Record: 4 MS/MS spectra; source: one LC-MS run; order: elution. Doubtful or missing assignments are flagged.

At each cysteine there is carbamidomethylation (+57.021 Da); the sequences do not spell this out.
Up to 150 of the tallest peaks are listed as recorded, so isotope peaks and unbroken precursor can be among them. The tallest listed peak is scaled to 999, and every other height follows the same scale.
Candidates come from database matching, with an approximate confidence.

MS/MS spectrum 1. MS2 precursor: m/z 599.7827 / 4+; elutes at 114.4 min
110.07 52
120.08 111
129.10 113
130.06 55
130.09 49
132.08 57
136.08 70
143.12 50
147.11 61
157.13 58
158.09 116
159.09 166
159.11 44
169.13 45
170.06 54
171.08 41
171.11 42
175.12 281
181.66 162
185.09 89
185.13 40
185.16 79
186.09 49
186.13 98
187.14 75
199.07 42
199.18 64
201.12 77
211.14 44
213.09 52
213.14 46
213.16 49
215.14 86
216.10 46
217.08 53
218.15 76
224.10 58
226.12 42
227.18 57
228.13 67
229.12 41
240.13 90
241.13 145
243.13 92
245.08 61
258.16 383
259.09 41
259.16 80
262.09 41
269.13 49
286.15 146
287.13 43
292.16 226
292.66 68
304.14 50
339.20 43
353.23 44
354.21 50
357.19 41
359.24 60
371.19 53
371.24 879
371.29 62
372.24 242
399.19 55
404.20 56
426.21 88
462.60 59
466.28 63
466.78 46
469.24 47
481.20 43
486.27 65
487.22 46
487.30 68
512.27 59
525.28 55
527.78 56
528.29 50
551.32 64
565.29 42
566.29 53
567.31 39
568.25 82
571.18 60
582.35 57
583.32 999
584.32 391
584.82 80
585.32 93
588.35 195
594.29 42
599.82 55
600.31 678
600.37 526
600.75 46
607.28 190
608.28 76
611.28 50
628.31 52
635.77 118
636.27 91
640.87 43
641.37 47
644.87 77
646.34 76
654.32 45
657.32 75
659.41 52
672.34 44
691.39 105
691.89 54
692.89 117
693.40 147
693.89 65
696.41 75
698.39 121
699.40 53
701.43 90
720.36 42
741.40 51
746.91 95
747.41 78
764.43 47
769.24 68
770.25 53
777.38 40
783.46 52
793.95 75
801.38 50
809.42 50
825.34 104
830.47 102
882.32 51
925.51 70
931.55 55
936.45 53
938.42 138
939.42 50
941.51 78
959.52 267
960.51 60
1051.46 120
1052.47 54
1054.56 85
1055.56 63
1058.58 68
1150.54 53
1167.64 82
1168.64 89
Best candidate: no peptide assigned
Neutral mass: 2395.102 Da

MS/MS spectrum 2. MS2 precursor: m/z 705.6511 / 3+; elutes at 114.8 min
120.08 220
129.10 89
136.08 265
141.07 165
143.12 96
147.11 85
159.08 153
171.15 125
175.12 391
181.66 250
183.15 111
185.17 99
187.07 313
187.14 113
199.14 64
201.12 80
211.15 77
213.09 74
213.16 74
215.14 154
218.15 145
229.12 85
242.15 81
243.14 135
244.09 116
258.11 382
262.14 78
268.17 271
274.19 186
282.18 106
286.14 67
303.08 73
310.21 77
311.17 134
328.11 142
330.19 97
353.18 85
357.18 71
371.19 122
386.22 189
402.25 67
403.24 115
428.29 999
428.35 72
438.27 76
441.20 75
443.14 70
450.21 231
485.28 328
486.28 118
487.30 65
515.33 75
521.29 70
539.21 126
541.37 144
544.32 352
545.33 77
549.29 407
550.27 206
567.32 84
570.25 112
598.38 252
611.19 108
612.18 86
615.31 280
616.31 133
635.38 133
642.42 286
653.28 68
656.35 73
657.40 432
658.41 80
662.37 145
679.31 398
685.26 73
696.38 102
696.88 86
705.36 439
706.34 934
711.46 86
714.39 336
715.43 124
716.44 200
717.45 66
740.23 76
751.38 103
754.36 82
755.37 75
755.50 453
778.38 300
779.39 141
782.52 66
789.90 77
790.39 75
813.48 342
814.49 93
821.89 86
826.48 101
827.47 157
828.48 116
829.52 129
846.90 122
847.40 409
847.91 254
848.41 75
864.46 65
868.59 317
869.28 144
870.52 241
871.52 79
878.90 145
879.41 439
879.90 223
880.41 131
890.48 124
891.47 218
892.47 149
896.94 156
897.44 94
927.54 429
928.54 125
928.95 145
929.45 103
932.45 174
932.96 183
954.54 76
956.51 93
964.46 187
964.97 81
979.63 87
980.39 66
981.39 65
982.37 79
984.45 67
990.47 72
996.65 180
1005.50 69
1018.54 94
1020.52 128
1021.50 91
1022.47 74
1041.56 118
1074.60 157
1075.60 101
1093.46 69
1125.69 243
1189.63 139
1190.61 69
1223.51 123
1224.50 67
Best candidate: ADAVDDEELLELVEM[Oxidation]EVR with an aluminium ion in place of three protons (+23.958 Da); the site is not settled, 0.90
Protein match: Elongation factor Tu (tuf, P9WNN1)
Taxon: Mycobacterium tuberculosis
Neutral mass: 2113.931 Da
Marked peaks: 159.08: a2, 175.12: y1, 187.07: b2, 258.11: b3, 274.19: y2, 357.18: b4, 403.24: y3, 550.27: y4, 611.19: b6, 615.31: y5-CH4SO, 616.31: y5-CH4SO isotope, 679.31: y5, 740.23: b7, 778.38: y6, 779.39: y6 isotope, 827.47: y7-CH4SO, 869.28: b8, 891.47: y7, 892.47: y7 isotope, 956.51: y8-CH4SO, 982.37: b9, 1020.52: y8, 1022.47: y17++

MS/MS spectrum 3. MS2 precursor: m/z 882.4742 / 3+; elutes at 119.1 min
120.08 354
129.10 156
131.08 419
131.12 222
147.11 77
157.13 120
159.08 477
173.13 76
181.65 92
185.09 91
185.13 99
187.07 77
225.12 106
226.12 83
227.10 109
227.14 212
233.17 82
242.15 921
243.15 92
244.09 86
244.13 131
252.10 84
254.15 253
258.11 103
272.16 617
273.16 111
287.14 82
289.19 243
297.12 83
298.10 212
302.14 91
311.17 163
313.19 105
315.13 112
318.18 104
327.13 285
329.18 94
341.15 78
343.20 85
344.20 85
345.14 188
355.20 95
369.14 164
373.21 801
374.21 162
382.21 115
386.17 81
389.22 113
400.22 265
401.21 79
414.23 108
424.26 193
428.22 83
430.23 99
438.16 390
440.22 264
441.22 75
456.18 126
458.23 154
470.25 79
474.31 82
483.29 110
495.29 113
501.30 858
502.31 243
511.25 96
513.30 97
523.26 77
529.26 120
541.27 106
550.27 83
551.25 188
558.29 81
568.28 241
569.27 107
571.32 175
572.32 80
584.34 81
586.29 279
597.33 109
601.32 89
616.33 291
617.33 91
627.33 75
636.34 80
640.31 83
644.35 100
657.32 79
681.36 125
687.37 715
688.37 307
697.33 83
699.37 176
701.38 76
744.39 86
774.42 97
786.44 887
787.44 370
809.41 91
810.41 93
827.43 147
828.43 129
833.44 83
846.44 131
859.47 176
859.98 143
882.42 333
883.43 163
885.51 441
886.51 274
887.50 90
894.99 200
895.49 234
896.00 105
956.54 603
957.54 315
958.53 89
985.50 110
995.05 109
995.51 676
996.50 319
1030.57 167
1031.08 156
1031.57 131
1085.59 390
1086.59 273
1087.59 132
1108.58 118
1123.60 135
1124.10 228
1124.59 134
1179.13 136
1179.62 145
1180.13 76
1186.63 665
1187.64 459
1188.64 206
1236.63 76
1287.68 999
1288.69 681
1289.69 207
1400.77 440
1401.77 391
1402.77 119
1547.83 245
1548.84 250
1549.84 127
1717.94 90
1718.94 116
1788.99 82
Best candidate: SALQN[Deamidated]AASIAGLFLTTEAVVADKPEK, 0.95
Mods: deamidation on N5
Bond coverage: 21 of 25
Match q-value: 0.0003
Protein match: Chaperonin GroEL 2 (groEL2, P9WPE7)
Taxon: Mycobacterium tuberculosis
Neutral mass: 2644.401 Da
Marked peaks: 120.08: immonium F, 129.10: y1-H2O, 131.08: a2, 147.11: y1, 157.13: internal-AL-CO, 159.08: b2, 185.13: internal-AL, 187.07: internal-N[Deamidated]A, 227.10: internal-PE, 242.15: y4-H2O++, 244.09: internal-QN[Deamidated], 244.13: internal-DK, 254.15: b3-H2O, 258.11: internal-N[Deamidated]AA, 272.16: b3, 273.16: b3 isotope, 302.14: internal-TEA, 313.19: internal-ALQ, 315.13: internal-QN[Deamidated]A, 318.18: internal-GLF, 329.18: internal-SIAG, 343.20: internal-AASI, 345.14: internal-N[Deamidated]AAS, 355.20: y3-H2O, 373.21: y3, 374.21: y3 isotope, 382.21: b4-H2O, 386.17: internal-QN[Deamidated]AA, 389.22: internal-AGLF, 400.22: b4, 414.23: internal-VADK, 428.22: internal-ALQN[Deamidated], 483.29: y4-H2O, 501.30: y4, 502.31: y4 isotope, 558.29: a6, 568.28: b6-H2O, 586.29: b6, 616.33: y5, 617.33: y5 isotope, 644.35: y12++, 657.32: b7, 687.37: y6, 688.37: y6 isotope, 774.42: y14++, 786.44: y7, 787.44: y7 isotope, 859.47: y16++, 859.98: y16++ isotope, 885.51: y8, 886.51: y8 isotope, 894.99: y17++, 895.49: y17++ isotope, 896.00: y17++ 2nd isotope, 956.54: y9, 957.54: y9 isotope, 985.50: b11, 995.05: y19++, 1030.57: y20++, 1031.08: y20++ isotope, 1031.57: y20++ 2nd isotope, 1085.59: y10, 1086.59: y10 isotope, 1087.59: y10 2nd isotope, 1123.60: y22++, 1124.10: y22++ isotope, 1179.13: y23-NH3++, 1179.62: y23-NH3++ isotope, 1180.13: y23-NH3++ 2nd isotope, 1186.63: y11, 1187.64: y11 isotope, 1188.64: y11 2nd isotope, 1287.68: y12, 1288.69: y12 isotope, 1289.69: y12 2nd isotope, 1400.77: y13, 1401.77: y13 isotope, 1402.77: y13 2nd isotope, 1547.83: y14, 1548.84: y14 isotope, 1549.84: y14 2nd isotope, 1717.94: y16, 1718.94: y16 isotope, 1788.99: y17

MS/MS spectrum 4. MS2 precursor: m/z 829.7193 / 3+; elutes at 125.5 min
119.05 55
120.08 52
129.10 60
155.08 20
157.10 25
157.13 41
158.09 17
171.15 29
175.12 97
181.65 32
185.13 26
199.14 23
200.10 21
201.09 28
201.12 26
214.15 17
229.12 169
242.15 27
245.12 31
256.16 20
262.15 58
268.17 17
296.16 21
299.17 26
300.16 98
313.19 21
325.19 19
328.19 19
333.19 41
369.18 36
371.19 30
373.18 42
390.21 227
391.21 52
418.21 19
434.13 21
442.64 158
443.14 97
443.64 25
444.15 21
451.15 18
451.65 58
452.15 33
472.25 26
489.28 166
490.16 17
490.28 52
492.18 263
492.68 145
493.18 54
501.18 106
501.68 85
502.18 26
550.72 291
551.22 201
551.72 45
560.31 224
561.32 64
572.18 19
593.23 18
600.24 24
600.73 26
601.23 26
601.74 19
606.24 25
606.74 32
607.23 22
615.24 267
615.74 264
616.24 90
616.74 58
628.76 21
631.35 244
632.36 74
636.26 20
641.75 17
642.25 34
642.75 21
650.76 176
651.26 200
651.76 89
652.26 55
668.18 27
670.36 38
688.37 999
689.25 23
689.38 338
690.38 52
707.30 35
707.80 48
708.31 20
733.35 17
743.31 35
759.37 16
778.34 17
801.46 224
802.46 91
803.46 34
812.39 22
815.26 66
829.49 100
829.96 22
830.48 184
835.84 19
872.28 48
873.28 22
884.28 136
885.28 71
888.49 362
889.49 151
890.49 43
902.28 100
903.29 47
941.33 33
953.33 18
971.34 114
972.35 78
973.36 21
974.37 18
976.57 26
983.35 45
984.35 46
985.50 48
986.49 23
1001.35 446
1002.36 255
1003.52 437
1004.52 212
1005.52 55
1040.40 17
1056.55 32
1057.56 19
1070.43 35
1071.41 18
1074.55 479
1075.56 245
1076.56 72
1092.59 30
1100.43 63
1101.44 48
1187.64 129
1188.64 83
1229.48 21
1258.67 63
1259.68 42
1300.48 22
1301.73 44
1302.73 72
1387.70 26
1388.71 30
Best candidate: GVGSAENFSVVEALADSLGAAVGASR with an iron(III) ion in place of three protons (+52.911 Da); the site is not settled, 0.90
Protein match: Electron transfer flavoprotein subunit alpha (etfA, P9WNG9)
Taxon: Mycobacterium tuberculosis
Neutral mass: 2486.136 Da
Marked peaks: 120.08: immonium F, 129.10: a2, 157.10: b2, 157.13: internal-AL-CO, 158.09: y1-NH3, 171.15: internal-VV-CO, 175.12: y1, 185.13: internal-AL, 199.14: internal-VV, 200.10: internal-GAA, 201.09: internal-EA, 201.12: internal-SL, 229.12: internal-VE, 242.15: internal-LGA, 245.12: y2-NH3, 256.16: internal-ALA, 262.15: y2, 299.17: internal-GAAV, 300.16: internal-VEA, 313.19: internal-LGAA, 333.19: y3, 371.19: internal-ALAD, 373.18: y4-NH3, 390.21: y4, 391.21: y4 isotope, 472.25: y5-NH3, 489.28: y5, 490.28: y5 isotope, 560.31: y6, 561.32: y6 isotope, 631.35: y7, 632.36: y7 isotope, 668.18: b7, 670.36: y8-H2O, 688.37: y8, 689.38: y8 isotope, 690.38: y8 2nd isotope, 801.46: y9, 802.46: y9 isotope, 803.46: y9 2nd isotope, 815.26: b8, 884.28: b9-H2O, 885.28: b9-H2O isotope, 888.49: y10, 889.49: y10 isotope, 902.28: b9, 903.29: b9 isotope, 973.36: a10, 974.37: a10 isotope, 983.35: b10-H2O, 984.35: b10-H2O isotope, 985.50: y11-H2O, 986.49: y11-NH3, 1001.35: b10, 1002.36: b10 isotope, 1003.52: y11, 1004.52: y11 isotope, 1005.52: y11 2nd isotope, 1056.55: y12-H2O, 1057.56: y12-H2O isotope, 1074.55: y12, 1075.56: y12 isotope, 1076.56: y12 2nd isotope, 1100.43: b11, 1101.44: b11 isotope, 1187.64: y13, 1188.64: y13 isotope, 1258.67: y14, 1259.68: y14 isotope

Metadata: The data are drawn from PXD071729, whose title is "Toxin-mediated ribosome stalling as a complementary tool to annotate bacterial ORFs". Taxon: Mycobacterium tuberculosis H37Rv. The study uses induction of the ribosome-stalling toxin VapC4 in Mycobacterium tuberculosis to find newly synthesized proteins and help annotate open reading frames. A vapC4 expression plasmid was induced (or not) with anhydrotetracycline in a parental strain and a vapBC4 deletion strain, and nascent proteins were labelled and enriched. Proteins were subjected to digestion with trypsin. The spectra were recorded on Orbitrap Eclipse.